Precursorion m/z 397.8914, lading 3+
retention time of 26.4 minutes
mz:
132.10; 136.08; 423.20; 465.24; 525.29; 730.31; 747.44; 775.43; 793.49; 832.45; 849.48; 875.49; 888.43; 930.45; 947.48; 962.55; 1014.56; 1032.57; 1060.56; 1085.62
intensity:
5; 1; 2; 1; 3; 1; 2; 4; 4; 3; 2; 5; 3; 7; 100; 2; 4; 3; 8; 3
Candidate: RPRDLHGDLL 99%
Modifications: none; Formula: C51H86N18O15; Mass error: +0.3 ppm; Matched intensity: 85%; Cleavages seen: 5 of 9; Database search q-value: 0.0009; Protein: Probable ribonuclease ZC3H12D (ZC3H12D, A2A288); Measured neutral mass: 1190.652 Da; Residues whose order the peaks leave open: R1-D4, L5-H6
Fragment matches:
| m/z | ion |
|---|---|
| 132.10 | y1+ |
| 423.20 | internal DLHG |
| 465.24 | b8-H2O++ |
| 525.29 | b4+ |
| 747.44 | a6+ |
| 775.43 | b6+ |
| 832.45 | b7+ |
| 930.45 | b8-NH3+ |
| 947.48 | b8+ |
| 1032.57 | a9+ |
| 1060.56 | b9+ |

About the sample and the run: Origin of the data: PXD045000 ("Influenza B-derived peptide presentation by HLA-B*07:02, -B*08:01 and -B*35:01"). Species of origin: Homo sapiens. Experimental condition: strain: C1R.B*07:02; material: B-lymphoblastoid cells; genotype: transfected with HLA-B*07:02; treatment: uninfected; extract: HLA class I peptides immunopurified with W6/32 antibody; fraction: pool 6. The workflow contained no protease digestion step. The experiment used Q Exactive as its mass spectrometer.